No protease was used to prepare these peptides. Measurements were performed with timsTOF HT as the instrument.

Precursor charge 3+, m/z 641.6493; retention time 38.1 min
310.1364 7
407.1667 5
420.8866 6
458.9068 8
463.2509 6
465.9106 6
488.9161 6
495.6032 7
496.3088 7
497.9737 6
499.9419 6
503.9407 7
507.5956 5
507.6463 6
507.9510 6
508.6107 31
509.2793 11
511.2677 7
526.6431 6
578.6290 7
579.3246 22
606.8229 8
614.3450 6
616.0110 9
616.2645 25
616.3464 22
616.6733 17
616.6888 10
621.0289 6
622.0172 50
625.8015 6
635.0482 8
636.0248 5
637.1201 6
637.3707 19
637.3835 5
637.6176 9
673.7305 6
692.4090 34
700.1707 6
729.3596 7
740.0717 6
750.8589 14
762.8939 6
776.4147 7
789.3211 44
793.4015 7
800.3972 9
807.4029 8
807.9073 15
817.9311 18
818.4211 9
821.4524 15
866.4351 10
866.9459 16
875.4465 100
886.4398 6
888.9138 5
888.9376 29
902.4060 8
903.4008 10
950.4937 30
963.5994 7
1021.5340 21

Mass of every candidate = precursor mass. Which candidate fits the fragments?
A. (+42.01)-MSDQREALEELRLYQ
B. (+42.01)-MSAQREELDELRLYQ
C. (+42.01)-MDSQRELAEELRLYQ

C, which is (+42.01)-MDSQRELAEELRLYQ.

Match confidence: 99%
Peak assignments: 875.4465: y14(2+), 789.3211: b6, 692.4090: y5, 950.4937: y7, 888.9376: b14(2+), 616.2645: b10(2+), 579.3246: y4, 1021.5340: y8, 817.9311: y13(2+), 821.4524: y6, 750.8589: b12(2+), 866.4351: y14-H2O(2+), 902.4060: b7, 807.4029: b13(2+), 511.2677: y8(2+), 310.1364: y2